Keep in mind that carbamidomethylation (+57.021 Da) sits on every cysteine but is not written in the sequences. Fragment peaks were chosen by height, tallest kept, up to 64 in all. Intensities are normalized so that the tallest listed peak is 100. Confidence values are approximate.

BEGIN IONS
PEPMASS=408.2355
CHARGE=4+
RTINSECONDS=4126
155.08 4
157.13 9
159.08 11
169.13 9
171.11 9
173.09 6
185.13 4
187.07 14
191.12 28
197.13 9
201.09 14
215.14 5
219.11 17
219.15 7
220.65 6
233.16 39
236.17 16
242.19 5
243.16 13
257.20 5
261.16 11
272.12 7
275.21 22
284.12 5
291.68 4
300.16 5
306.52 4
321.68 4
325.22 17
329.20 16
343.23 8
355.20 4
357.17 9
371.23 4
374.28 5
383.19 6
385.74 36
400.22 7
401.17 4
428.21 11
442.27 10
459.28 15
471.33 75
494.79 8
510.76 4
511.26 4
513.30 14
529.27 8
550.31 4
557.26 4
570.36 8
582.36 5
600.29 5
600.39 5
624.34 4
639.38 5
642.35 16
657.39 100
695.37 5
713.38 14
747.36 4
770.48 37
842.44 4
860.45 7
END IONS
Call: LKEAAEAFLGEPVKK (confident, 99%)
Chemical formula: C75H124N18O22; Matched intensity: 85%; Bonds covered: 11 of 14; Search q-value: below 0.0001; Protein's organism: Aquifex aeolicus; Measured neutral mass: 1628.913 Da
Marked peaks: 159.08: GE-CO internal | 169.13: PV-CO internal | 171.11: LG internal | 173.09: EA-CO internal | 187.07: GE internal | 191.12: AF-CO internal | 197.13: PV internal | 201.09: EA internal | 219.11: AF internal | 233.16: FL-CO internal | 236.17: y4++ | 242.19: b2 | 257.20: y2-H2O | 261.16: FL internal | 272.12: EAA internal | 275.21: y2 | 284.12: GEP internal | 291.68: y5-H2O++ | 300.16: LGE internal | 306.52: y8+++ | 321.68: b6++ | 325.22: PVK internal | 329.20: y6++ | 343.23: a3 | 371.23: b3 | 374.28: y3 | 383.19: GEPV internal | 385.74: y7++ | 400.22: KEAA internal | 401.17: EAAE internal | 442.27: b4 | 459.28: y8++ | 471.33: y4 | 494.79: y9++ | 513.30: b5 | 550.31: y10-H2O++ | 582.36: y5-H2O | 624.34: b6-H2O | 639.38: y6-H2O | 642.35: b6 | 657.39: y6 | 695.37: b7-H2O | 713.38: b7 | 770.48: y7 | 842.44: b8-H2O | 860.45: b8

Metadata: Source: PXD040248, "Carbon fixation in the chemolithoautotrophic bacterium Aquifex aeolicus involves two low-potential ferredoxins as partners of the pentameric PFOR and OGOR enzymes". This sample is of Aquifex aeolicus origin. The sample: strain: VF5; material: cells; medium: SME mineral medium with H2/CO2 and thiosulfate; time: late exponential phase; extract: soluble fraction. The protease here was trypsin. MS instrument: Q Exactive | fragmentation: HCD.